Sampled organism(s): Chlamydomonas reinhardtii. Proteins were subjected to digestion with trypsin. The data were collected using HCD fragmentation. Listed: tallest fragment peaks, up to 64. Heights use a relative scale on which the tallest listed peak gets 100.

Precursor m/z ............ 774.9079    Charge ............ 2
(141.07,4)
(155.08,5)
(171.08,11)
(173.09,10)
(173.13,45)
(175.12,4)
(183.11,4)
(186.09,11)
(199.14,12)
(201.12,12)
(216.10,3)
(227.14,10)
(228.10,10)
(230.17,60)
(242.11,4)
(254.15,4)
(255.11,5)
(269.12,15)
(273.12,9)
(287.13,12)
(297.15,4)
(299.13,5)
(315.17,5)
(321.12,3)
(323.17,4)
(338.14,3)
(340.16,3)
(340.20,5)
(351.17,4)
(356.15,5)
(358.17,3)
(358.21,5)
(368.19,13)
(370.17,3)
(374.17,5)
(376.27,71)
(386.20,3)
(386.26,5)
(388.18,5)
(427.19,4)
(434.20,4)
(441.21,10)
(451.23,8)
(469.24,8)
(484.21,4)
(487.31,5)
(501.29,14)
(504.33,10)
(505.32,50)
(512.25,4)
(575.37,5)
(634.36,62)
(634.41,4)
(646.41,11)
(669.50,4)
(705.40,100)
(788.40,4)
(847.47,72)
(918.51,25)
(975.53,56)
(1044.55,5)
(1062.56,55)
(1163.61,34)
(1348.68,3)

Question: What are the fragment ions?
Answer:
376.27 → y1+ +K[+229.1629]
505.32 → y2+ +E
634.36 → y3+ +E
705.40 → y4+ +A
847.47 → y6+ +AA
918.51 → y7+ +A
975.53 → y8+ +G
1062.56 → y9+ +S
1163.61 → y10+ +T
1348.68 → y13+ +GGA
201.12 → b2+ +SL
315.17 → b4+ +GG
386.20 → b5+ +A
487.31 → y2-H2O+
1044.55 → y9-H2O+
183.11 → b2-H2O+
297.15 → b4-H2O+
368.19 → b5-H2O+
469.24 → b6-H2O+
173.13 → a2+
358.21 → a5+
155.08 → int AT-H2O
173.09 → int AT
186.09 → int GGA
216.10 → int SGA
287.13 → int GGAT
230.17 → intact tag

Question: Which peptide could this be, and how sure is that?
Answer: {"SLGGATSGAAAAEEK[+229.1629]": 0.99}

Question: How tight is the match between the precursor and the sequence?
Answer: From the calculated m/z, 774.9070, an error of +1.2 ppm follows.

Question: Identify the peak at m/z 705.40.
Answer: m/z 705.40 corresponds to y4+, i.e. the last 4 residues (AEEK), charge 1+.

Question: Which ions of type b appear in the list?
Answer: b2, b4 and b5.